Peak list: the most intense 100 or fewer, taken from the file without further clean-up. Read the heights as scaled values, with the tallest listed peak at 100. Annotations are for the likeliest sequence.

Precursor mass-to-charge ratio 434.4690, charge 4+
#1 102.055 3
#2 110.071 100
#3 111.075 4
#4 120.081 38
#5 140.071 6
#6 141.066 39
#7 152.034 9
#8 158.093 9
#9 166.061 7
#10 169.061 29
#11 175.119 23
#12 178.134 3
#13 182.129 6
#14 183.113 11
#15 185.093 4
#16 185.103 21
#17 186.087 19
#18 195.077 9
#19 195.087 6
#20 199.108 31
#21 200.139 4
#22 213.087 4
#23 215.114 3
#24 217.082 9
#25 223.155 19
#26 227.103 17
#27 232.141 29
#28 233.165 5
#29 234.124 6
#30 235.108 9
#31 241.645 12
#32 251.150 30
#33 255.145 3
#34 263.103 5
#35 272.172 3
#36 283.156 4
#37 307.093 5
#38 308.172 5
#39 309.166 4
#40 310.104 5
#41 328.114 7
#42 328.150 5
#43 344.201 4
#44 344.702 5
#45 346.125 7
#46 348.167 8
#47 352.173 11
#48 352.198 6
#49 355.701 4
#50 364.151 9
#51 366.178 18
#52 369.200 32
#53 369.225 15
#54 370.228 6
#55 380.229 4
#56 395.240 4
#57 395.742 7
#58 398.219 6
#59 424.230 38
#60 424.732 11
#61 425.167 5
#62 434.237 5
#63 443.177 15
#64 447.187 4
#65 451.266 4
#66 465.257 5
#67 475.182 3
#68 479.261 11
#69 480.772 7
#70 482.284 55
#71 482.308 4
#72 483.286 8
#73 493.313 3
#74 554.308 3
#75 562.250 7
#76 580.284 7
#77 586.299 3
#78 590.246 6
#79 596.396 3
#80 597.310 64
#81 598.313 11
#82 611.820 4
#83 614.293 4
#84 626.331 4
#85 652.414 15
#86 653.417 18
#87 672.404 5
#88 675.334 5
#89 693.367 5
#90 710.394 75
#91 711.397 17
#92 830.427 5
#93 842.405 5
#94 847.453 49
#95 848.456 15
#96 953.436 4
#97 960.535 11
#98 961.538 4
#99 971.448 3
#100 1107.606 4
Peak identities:
102.055: imm. E
110.071: imm. H
111.075: imm. H+i
120.081: imm. F
158.093: a2
169.061: b2-NH3
175.119: y1
185.103: y3(2+)
186.087: b2
195.087: internal HG
199.108: internal PE-CO
215.114: y2-NH3
217.082: internal TD
223.155: internal LH-CO
227.103: internal PE
232.141: y2
235.108: internal DF-CO
241.645: y4(2+)
251.150: internal LH
255.145: a3
263.103: internal DF
283.156: y7(3+)
308.172: internal IHG
328.114: internal ETD-H2O
328.150: internal PET
346.125: internal ETD
352.173: y3-NH3
355.701: y6(2+)
364.151: internal TDF
366.178: internal HLD
369.200: y3
398.219: internal FLH
424.230: y7(2+)
424.732: y7(2+)+i
443.177: internal PETD
465.257: y4-NH3
479.261: internal LHLD
480.772: y8(2+)
482.284: y4
483.286: y4+i
554.308: y9(2+)
580.284: y5-NH3
590.246: internal PETDF
597.310: y5
598.313: y5+i
611.820: y10(2+)
693.367: y6-NH3
710.394: y6
711.397: y6+i
830.427: y7-NH3
847.453: y7
848.456: y7+i
960.535: y8
961.538: y8+i
1107.606: y9
First choice: ANPETDFLHLDIHGR
P(correct): 99%
Modifications: none | Formula: C76H115N23O24 | Precursor mass error: -0.9 ppm | Bonds covered: 11 of 14 | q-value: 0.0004

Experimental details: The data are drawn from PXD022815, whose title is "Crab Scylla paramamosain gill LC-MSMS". The sample analysed here came from Scylla paramamosain. Proteins were cut into peptides with trypsin. The fragmentation method was HCD, and the measurements were made on Orbitrap Fusion Lumos.